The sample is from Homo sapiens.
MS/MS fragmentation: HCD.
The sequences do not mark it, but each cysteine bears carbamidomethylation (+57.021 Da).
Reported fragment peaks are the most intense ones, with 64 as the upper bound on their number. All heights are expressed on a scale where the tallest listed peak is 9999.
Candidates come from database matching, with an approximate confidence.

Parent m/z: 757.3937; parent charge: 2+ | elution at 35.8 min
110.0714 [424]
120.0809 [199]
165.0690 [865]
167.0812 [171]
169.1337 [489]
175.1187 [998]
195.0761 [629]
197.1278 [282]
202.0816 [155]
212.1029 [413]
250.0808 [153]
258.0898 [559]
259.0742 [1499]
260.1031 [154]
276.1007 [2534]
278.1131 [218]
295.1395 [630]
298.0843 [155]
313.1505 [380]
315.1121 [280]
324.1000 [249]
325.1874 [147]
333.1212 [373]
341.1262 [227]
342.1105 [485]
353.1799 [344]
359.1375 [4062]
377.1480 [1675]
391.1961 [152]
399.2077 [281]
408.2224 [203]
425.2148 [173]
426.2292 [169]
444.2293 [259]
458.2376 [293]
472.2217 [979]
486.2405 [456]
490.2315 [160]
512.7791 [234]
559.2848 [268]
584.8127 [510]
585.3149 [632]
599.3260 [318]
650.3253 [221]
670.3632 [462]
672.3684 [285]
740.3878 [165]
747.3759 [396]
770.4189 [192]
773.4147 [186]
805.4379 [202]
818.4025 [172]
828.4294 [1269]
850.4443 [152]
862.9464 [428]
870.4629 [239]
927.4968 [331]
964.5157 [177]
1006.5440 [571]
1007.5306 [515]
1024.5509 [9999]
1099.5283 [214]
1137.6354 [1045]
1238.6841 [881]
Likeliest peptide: M(ox)QTLPVASALSSHR 0.99
Formula: C63H108N20O21S | Calculated mass: 1512.7719 Da | Bond coverage: 10 of 13 | Precursor neutral mass: 1512.773 Da
Labelled peaks: 110.0714 [H immonium], 169.1337 [int. PV-CO], 175.1187 [y1], 197.1278 [int. PV], 212.1029 [b2-CH4SO], 258.0898 [b2-H2O], 259.0742 [b2-NH3], 276.1007 [b2], 313.1505 [b3-CH4SO], 359.1375 [b3-H2O], 377.1480 [b3], 399.2077 [y3], 425.2148 [int. LSSH], 472.2217 [b4-H2O], 486.2405 [y4], 490.2315 [b4], 512.7791 [y10++], 599.3260 [y5], 670.3632 [y6], 828.4294 [y8], 927.4968 [y9], 1006.5440 [y10-H2O], 1007.5306 [y10-NH3], 1024.5509 [y10], 1137.6354 [y11], 1238.6841 [y12]